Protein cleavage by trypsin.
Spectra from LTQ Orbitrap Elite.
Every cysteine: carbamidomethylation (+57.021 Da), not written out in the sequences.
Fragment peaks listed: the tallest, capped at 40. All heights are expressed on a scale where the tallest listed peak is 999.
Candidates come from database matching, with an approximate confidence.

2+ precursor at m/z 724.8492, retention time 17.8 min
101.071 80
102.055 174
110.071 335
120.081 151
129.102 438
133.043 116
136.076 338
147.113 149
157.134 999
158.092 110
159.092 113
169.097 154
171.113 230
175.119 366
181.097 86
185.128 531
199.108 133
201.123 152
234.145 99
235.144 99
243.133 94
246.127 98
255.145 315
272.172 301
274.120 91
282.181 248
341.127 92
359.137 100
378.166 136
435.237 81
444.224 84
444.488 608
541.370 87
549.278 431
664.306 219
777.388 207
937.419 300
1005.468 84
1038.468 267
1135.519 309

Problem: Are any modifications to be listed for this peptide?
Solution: Modifications to report: none.

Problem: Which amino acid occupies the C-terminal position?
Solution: Arginine, R.

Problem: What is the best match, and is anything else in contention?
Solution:
1. ALEPTCLDNYPR	0.99

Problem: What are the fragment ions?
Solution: {"175.119": "y1", "272.172": "y2", "435.237": "y3", "549.278": "y4", "664.306": "y5", "777.388": "y6", "937.419": "y7", "1038.468": "y8", "1135.519": "y9", "185.128": "b2", "158.092": "y1-NH3", "255.145": "y2-NH3", "157.134": "a2", "171.113": "internal PT-CO", "181.097": "internal PT-H2O", "199.108": "internal PT", "243.133": "internal LE", "246.127": "internal CL-CO", "274.120": "internal CL", "341.127": "internal PTC-H2O", "359.137": "internal PTC", "102.055": "Imm-E", "133.043": "Imm-C(cam)", "136.076": "Imm-Y"}

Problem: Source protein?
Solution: glutathione transferase (CSKR_110693, A0A8T1LZY7, Clonorchis sinensis), residues 169 to 180; it is shared, with other genes numbering 1.

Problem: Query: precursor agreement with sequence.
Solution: theoretical_mz=724.8456; error=+5.0 ppm.